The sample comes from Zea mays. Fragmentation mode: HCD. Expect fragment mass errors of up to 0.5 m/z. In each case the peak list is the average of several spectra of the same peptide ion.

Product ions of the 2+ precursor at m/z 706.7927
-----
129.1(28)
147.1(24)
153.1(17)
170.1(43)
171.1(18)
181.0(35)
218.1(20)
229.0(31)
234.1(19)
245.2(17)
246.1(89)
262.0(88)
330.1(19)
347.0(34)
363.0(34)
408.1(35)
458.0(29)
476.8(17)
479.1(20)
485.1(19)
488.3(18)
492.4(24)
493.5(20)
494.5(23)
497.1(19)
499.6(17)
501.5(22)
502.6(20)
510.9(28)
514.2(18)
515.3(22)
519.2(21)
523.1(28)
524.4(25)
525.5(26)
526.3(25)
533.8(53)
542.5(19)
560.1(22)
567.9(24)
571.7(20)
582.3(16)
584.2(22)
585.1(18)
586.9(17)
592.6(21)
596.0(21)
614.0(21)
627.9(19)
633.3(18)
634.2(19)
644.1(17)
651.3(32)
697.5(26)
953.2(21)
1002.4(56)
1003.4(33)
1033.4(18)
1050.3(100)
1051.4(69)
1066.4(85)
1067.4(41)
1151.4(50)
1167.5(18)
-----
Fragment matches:
y1 +K: 147.1
y2 +S: 234.1
y4 +SS: 408.1
y5 +D: 523.1
y6 +Q: 651.3
y9²⁺ +NGM[Oxidation]: 485.1
y10 +P: 1066.4
y10²⁺: 533.8
y11 +T: 1167.5
y11²⁺: 584.2
b2 +NM: 246.1
b3 +T: 347.0
y1-H2O: 129.1
y6-NH3: 634.2
b2-NH3: 229.0
b3-NH3: 330.1
a2: 218.1
y10 isotope: 1067.4
Match: NMTPNGM[Oxidation]QDSSSK
Match confidence: likely
Not ruled out: NM[Oxidation]TPNGMQDSSSK (unlikely)